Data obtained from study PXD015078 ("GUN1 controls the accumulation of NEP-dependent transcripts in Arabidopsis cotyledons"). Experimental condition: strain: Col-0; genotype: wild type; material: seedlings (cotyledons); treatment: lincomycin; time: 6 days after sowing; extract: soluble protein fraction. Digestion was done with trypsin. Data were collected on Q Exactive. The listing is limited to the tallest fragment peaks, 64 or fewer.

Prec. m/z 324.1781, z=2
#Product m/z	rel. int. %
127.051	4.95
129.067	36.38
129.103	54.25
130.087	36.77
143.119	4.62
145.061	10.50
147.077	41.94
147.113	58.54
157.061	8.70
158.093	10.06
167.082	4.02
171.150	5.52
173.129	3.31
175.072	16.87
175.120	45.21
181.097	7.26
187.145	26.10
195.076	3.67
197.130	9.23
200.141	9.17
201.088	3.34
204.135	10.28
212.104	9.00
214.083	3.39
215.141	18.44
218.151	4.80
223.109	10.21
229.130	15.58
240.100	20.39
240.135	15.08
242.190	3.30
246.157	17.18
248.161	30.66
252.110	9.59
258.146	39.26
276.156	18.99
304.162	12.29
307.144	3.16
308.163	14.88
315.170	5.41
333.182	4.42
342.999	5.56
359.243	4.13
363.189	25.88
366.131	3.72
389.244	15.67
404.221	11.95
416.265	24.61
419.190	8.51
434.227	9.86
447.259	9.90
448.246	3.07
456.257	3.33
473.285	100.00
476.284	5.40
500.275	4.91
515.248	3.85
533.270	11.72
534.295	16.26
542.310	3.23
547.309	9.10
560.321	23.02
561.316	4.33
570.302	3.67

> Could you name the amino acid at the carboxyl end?
R, arginine.

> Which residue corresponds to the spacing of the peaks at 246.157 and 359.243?
Here the gap is 113.086, a match for leucine or isoleucine (L/I) with its residue mass of 113.084.

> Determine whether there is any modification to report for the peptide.
No modifications to list.

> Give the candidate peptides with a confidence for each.
SSGGIAR
Estimated confidence: almost certain
Other candidates: nothing close

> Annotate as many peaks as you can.
473.285 -> y5+, 175.120 -> y1+, 147.077 -> a2+, 416.265 -> y4+, 560.321 -> y6+, 246.157 -> y2+, 175.072 -> b2+, 229.130 -> y2-NH3+, 158.093 -> y1-NH3+, 157.061 -> b2-H2O+, 315.170 -> prec-H2O++, 359.243 -> y3+, 214.083 -> b3-H2O+, 456.257 -> y5-NH3+, 542.310 -> y6-H2O+

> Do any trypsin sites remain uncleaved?
None were missed.

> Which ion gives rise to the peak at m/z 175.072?
That's b2+ at m/z 175.072, in other words the first 2 residues (SS), charge 1+.

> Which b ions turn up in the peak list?
b2.

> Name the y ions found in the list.
y1, y2, y3, y4, y5 and y6.